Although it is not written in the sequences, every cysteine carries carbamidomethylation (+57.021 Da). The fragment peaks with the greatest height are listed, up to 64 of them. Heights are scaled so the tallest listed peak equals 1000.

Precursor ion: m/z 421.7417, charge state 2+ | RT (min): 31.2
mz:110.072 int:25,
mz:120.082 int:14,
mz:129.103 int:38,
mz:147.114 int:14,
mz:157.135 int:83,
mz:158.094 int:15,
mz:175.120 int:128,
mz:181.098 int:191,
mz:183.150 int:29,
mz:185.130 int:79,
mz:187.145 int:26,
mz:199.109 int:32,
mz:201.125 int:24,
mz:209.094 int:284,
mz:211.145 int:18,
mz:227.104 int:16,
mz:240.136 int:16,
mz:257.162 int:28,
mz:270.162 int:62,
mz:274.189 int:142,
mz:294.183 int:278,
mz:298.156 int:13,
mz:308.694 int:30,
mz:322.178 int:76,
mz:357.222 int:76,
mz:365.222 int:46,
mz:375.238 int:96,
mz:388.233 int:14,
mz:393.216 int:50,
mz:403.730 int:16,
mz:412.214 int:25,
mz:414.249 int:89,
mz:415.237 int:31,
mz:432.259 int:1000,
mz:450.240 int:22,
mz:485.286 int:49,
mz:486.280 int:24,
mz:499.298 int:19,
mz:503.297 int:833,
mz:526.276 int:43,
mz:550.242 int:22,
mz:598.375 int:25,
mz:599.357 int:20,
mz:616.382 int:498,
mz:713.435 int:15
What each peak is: 157.135 is internal-LA-CO | 158.094 is y1-NH3 | 175.120 is y1 | 183.150 is internal-PL-CO | 185.130 is internal-LA | 199.109 is a2 | 201.125 is internal-TV | 209.094 is b2-H2O | 211.145 is internal-PL | 227.104 is b2 | 257.162 is y2-NH3 | 274.189 is y2 | 308.694 is y6^2+ | 322.178 is b3-H2O | 357.222 is y7^2+ | 375.238 is y3 | 393.216 is b4-H2O | 414.249 is y4-H2O | 415.237 is y4-NH3 | 432.259 is y4 | 450.240 is b5-H2O | 485.286 is y5-H2O | 503.297 is y5 | 598.375 is y6-H2O | 599.357 is y6-NH3 | 616.382 is y6 | 713.435 is y7
Peptide: EPLAGTVR
Confidence: firm, 99%
Bond coverage: 7 of 7 | From protein: Arrestin domain-containing protein 1 (ARRDC1, Q8N5I2) | Protein positions: 22-29 | Species: Homo sapiens | Order not shown by the fragments: none

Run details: The material is from Homo sapiens. Fragmentation | HCD.